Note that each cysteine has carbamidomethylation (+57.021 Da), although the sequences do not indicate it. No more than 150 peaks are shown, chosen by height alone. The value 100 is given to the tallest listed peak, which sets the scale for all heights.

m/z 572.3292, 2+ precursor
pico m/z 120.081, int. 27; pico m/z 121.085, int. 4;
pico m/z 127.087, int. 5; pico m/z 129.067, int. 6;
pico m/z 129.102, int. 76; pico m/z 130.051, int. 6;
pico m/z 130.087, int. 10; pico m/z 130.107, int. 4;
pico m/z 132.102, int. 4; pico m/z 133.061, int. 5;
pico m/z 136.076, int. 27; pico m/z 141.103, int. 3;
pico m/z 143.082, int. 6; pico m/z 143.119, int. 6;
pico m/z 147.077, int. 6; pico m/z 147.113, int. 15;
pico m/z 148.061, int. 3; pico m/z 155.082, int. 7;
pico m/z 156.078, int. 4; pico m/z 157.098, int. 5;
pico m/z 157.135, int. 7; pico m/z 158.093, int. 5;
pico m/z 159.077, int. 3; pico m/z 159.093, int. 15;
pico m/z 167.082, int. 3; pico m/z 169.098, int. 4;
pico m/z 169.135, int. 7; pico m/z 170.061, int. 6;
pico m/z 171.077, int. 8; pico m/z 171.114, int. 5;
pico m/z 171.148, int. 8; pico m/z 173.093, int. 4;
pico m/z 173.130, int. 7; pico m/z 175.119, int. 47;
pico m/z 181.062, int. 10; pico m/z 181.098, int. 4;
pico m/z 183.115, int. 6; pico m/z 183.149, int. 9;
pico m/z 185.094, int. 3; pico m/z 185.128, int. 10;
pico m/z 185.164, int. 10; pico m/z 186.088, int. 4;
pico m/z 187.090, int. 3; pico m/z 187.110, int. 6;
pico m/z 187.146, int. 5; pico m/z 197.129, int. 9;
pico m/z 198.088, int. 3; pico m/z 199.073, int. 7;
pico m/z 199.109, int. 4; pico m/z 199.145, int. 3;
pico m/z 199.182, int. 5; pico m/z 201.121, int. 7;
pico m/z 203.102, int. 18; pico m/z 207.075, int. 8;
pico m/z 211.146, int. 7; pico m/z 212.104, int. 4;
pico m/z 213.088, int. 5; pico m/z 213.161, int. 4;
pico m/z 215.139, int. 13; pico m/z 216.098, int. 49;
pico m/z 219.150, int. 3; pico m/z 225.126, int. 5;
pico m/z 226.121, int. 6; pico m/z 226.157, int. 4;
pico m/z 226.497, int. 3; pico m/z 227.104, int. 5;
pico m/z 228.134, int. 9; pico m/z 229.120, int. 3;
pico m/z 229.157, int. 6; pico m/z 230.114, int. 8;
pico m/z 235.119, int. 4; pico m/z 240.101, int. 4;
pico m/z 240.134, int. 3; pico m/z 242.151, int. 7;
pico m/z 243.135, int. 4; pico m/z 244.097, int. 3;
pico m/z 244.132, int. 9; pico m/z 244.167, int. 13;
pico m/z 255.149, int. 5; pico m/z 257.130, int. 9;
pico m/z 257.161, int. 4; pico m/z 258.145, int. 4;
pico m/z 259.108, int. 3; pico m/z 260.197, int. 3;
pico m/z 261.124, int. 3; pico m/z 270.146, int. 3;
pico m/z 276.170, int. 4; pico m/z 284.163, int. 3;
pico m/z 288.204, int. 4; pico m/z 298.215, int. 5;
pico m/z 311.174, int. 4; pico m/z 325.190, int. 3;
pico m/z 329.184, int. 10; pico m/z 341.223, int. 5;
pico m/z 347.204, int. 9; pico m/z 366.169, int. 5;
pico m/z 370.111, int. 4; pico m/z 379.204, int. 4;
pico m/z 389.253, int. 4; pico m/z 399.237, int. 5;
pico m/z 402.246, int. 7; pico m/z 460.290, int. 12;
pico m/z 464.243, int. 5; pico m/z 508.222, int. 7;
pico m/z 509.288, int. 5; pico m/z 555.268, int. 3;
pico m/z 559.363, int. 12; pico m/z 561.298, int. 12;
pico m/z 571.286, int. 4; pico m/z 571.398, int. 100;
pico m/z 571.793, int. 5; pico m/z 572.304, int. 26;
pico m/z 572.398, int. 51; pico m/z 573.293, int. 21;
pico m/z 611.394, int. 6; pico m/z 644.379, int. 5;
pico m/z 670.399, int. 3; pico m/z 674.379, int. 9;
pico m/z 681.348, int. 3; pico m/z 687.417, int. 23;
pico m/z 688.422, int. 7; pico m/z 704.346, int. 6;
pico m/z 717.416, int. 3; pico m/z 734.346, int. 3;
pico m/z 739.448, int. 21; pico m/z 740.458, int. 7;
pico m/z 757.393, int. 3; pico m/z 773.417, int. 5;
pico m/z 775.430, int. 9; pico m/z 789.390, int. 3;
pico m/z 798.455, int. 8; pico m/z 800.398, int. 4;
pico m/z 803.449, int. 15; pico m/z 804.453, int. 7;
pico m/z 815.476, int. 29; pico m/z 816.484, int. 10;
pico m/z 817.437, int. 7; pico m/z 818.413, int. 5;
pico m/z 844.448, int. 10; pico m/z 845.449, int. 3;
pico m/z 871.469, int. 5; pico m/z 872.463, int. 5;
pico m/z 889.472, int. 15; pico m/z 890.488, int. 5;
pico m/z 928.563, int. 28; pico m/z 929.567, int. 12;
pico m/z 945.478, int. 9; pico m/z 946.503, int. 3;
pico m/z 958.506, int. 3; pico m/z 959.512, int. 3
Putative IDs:
#1 SQLQQVLATR [confident]
PTMs: none; Formula: C48H86N16O16; Calculated monoisotopic mass: 1142.6408 Da; Precursor mass error: +2.7 ppm; Backbone bonds with an ion: 8 of 9; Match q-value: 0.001; Observed mass: 1142.644 Da; Order not shown by the fragments: S1-Q2
Ion assignments: {"175.119": "y1+", "276.170": "y2+", "347.204": "y3+", "460.290": "y4+", "559.363": "y5+", "687.417": "y6+", "815.476": "y7+", "928.563": "y8+", "216.098": "b2+", "329.184": "b3+", "158.093": "y1-NH3+", "670.399": "y6-NH3+", "798.455": "y7-NH3+", "399.237": "y7-H2O++", "198.088": "b2-H2O+", "199.073": "b2-NH3+", "311.174": "b3-H2O+", "341.223": "internal-QVL", "688.422": "y6+ M+1", "816.484": "y7+ M+1", "929.567": "y8+ M+1"}

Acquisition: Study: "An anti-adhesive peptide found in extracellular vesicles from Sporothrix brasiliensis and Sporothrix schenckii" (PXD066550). Material from Sporothrix sp. was analysed. The peptides result from digestion with trypsin. Instrument: Orbitrap Exploris 480, HCD.